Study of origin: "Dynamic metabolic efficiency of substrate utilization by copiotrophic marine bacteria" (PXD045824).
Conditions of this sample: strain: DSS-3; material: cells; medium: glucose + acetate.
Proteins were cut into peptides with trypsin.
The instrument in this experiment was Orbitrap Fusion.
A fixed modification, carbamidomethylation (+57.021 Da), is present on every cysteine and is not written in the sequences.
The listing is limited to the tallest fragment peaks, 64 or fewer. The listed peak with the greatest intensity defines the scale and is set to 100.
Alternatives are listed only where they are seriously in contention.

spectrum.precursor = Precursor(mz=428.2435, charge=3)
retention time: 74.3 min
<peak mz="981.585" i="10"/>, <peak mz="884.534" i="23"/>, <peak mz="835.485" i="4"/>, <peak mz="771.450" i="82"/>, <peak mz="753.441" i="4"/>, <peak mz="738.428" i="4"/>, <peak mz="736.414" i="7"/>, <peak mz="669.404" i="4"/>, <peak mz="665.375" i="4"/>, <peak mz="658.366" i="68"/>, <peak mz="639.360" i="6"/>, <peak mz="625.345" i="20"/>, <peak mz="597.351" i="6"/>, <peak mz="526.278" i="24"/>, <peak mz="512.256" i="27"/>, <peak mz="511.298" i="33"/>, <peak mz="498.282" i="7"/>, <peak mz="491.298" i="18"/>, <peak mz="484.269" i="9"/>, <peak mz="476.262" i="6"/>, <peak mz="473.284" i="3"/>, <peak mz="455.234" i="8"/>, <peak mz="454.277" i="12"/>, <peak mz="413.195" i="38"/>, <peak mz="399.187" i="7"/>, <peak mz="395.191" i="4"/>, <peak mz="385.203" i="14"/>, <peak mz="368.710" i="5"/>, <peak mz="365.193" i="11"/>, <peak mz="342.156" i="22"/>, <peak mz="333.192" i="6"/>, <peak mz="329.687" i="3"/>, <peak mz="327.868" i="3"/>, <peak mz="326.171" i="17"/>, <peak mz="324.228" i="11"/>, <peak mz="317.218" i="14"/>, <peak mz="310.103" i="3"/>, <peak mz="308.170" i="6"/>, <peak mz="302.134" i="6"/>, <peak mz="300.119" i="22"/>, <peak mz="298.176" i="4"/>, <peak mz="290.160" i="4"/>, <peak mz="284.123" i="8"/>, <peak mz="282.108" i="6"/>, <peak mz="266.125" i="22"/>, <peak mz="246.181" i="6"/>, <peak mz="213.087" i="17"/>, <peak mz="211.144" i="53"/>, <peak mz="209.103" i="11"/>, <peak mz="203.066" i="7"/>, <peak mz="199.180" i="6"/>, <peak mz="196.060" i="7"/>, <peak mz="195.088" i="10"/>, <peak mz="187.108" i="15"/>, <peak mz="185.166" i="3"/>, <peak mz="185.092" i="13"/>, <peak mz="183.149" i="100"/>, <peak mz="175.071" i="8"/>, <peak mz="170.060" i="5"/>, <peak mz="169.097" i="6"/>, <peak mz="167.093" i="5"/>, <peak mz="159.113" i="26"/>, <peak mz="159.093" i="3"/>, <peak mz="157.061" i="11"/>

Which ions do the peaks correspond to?
246.181 (y2), 317.218 (y3), 159.113 (y3^2), 454.277 (y4), 511.298 (y5), 658.366 (y6), 329.687 (y6^2), 771.450 (y7), 884.534 (y8), 981.585 (y9), 491.298 (y9^2), 327.868 (y9^3), 187.108 (b2), 302.134 (b3), 399.187 (b4), 169.097 (b2-H2O), 284.123 (b3-H2O), 266.125 (int. GHA), 282.108 (int. SDP-H2O), 300.119 (int. SDP), 308.170 (int. HAV), 324.228 (int. PII), 326.171 (int. DPI), 342.156 (int. FGH), 365.193 (int. GHAV), 413.195 (int. FGHA), 665.375 (int. PIIFGH)

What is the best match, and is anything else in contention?
VSDPIIFGHAVK (confidence 0.99)